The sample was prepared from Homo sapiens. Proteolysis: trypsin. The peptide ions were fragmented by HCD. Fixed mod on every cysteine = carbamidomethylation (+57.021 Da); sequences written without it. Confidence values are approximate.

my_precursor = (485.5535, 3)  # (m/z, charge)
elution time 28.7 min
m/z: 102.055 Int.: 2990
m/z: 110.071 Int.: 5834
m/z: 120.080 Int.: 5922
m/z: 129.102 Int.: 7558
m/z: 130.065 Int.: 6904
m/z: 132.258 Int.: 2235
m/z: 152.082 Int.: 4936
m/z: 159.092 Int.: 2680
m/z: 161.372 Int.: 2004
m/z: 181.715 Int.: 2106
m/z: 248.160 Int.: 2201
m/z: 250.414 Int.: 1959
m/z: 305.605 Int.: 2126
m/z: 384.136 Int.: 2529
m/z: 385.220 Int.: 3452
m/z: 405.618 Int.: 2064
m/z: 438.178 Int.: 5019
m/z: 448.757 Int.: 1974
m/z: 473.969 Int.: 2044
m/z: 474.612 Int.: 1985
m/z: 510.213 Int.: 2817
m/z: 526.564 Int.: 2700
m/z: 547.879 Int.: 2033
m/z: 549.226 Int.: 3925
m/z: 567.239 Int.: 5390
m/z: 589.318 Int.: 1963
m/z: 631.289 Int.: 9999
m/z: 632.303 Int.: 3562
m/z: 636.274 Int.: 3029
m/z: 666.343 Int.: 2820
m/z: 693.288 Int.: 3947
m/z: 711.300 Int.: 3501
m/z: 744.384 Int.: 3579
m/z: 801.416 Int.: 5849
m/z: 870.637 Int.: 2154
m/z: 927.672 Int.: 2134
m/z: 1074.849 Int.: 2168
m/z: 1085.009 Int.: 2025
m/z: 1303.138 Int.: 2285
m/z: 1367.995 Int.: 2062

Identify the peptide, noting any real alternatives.
1. [Acetyl]-HGSWGSGLDMHTK, 0.99

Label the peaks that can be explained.
110.071 = Imm-H; 129.102 = y1-H2O; 152.082 = a1; 159.092 = Imm-W; 248.160 = y2; 384.136 = int DMH; 385.220 = y3; 510.213 = b4; 549.226 = b5-H2O; 567.239 = b5; 631.289 = y5; 744.384 = y6

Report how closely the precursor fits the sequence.
Theoretical m/z = 485.5542, thus error = -1.5 ppm.